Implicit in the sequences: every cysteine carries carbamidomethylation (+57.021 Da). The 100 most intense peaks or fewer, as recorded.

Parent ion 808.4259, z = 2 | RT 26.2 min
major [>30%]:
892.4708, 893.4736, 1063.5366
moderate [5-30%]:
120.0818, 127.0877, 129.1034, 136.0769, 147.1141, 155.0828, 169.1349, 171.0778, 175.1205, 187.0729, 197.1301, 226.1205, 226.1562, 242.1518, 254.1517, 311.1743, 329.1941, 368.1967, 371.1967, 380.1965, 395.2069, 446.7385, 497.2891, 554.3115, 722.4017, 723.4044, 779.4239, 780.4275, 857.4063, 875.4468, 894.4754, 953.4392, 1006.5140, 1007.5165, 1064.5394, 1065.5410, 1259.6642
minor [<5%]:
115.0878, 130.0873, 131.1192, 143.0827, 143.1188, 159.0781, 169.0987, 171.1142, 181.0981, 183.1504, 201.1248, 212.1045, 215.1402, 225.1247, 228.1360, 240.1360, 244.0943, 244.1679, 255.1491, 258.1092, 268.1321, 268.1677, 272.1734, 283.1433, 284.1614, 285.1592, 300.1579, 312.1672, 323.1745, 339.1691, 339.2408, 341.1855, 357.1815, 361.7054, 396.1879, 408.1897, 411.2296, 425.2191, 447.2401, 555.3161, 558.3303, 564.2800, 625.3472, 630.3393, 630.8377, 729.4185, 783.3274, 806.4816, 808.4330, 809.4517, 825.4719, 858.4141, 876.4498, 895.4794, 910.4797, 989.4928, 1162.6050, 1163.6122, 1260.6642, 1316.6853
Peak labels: 127.09 -> internal GP-CO, 143.12 -> internal IG-CO, 155.08 -> internal GP, 159.08 -> a2, 169.10 -> internal PA, 169.13 -> internal PV-CO, 171.11 -> internal IG, 175.12 -> y1, 187.07 -> b2, 197.13 -> internal PV, 212.10 -> internal NP, 226.12 -> internal GPA, 254.15 -> internal GPV, 255.15 -> y2-NH3, 268.17 -> internal IGP, 272.17 -> y2, 283.14 -> internal GPAG, 300.16 -> b3, 311.17 -> internal GPVG, 312.17 -> y3-NH3, 323.17 -> internal PAGP, 329.19 -> y3, 339.17 -> b4-H2O, 357.18 -> b4, 368.20 -> internal PVGN, 396.19 -> internal PGPSG, 446.74 -> y10^2, 447.24 -> y10^2 iso1, 497.29 -> y5, 554.31 -> y6, 555.32 -> y6 iso1, 630.34 -> y14^2, 630.84 -> y14^2 iso1, 875.45 -> y10-NH3, 876.45 -> y10-NH3 iso1, 892.47 -> y10, 893.47 -> y10 iso1, 894.48 -> y10 iso2, 895.48 -> y10 iso3, 989.49 -> y11-NH3, 1006.51 -> y11, 1007.52 -> y11 iso1, 1063.54 -> y12, 1064.54 -> y12 iso1, 1065.54 -> y12 iso2, 1162.61 -> y13, 1163.61 -> y13 iso1, 1259.66 -> y14, 1260.66 -> y14 iso1, 1316.69 -> y15
Sequence: GEIGPVGNPGPSGPAGPR
Reliability: near certain, 99%
PTMs: none | Formula: C69H110N22O23 | Calculated monoisotopic mass: 1614.8114 Da | Precursor mass error: +16.0 ppm | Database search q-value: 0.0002 | Measured neutral mass: 1614.837 Da | Order not shown by the fragments: G1-E2, P9-S12, P14-A15

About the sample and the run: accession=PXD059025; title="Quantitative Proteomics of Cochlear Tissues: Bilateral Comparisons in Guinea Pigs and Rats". The study's record names Rattus norvegicus and Cavia porcellus. Peptides were generated by digestion with trypsin. Acquired on Q Exactive with HCD.